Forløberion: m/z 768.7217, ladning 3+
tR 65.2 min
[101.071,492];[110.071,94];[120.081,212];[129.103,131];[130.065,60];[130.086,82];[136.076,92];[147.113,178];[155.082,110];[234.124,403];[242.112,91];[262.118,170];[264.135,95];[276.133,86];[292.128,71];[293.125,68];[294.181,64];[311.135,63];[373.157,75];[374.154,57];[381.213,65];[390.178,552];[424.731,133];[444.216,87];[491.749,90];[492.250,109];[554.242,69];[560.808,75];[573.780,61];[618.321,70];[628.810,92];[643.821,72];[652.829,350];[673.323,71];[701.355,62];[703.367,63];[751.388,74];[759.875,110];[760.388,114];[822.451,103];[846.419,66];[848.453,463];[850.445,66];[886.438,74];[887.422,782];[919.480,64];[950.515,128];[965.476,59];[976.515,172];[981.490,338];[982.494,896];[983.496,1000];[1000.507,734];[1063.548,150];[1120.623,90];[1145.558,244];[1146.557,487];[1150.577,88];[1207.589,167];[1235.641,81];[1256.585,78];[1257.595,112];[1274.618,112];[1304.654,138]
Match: LTRSQDADLPGSSGAPENLTFK
Assignment confidence: secure
Next best: none
Mods: none; Calculated mass: 2303.1394 Da; Precursor mass error: +1.7 ppm; Intensity explained: 60%; Protein: Afadin (Afdn, Q9QZQ1); Order not fixed by the main ion series: L1-D6, A7-D8, E17-T20
Fragment ions:
101.07 → imm Q
120.08 → imm F
129.10 → y1-H2O
130.09 → y1-NH3
147.11 → y1
155.08 → int. PG
242.11 → int. PGS
294.18 → y2
424.73 → y7 2+
444.22 → b8 2+
491.75 → b9-H2O 2+
492.25 → b9-NH3 2+
643.82 → y13-H2O 2+
652.83 → y13 2+
701.36 → b6
751.39 → y6
848.45 → y7
887.42 → b8
919.48 → y8
976.52 → y9
982.49 → b9-H2O
983.50 → b9-NH3
1000.51 → b9
1063.55 → y10
1150.58 → y11
1207.59 → y12
1304.65 → y13

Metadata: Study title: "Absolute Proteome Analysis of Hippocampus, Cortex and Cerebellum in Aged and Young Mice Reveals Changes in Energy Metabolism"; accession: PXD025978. The biological source of the sample is Mus musculus. Conditions of this sample: strain: C57BL/10J; extract: SDS lysate, MED FASP LysC and trypsin digest. The digestion used trypsin. Which instrument and fragmentation? Q Exactive HF and HCD.